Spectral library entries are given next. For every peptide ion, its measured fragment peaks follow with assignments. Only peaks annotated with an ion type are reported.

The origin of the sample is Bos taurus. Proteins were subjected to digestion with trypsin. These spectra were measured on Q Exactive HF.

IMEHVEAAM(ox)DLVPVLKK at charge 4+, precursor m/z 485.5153
[
(147.113, 28.0) = y1
(217.138, 13.1) = a2
(275.208, 16.5) = y2
(292.710, 36.9) = y5^2
(310.213, 23.4) = internal LVP
(388.291, 22.4) = y3
(441.214, 14.4) = b8^2
(572.237, 17.8) = b10^2
(584.414, 100.0) = y5
(683.488, 13.7) = y6
(810.369, 13.8) = b7
(881.415, 25.4) = b8
(1143.459, 16.1) = b10
]
Match confidence: 0.98

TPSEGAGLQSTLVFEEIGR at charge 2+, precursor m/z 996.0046
[
(171.112, 24.3) = a2
(199.107, 21.5) = b2
(232.138, 36.6) = y2
(345.224, 34.3) = y3
(543.242, 27.2) = b6
(603.311, 25.9) = y5
(750.375, 47.1) = y6
(849.444, 47.4) = y7
(945.481, 37.0) = y18^2
(962.526, 30.2) = y8
(986.992, 36.6) = p-H2O^2
(1063.562, 32.2) = y9
(1150.600, 82.6) = y10
(1278.658, 92.9) = y11
(1391.731, 29.7) = y12
(1448.775, 100.0) = y13
(1576.816, 47.3) = y15
]
Match confidence: 0.99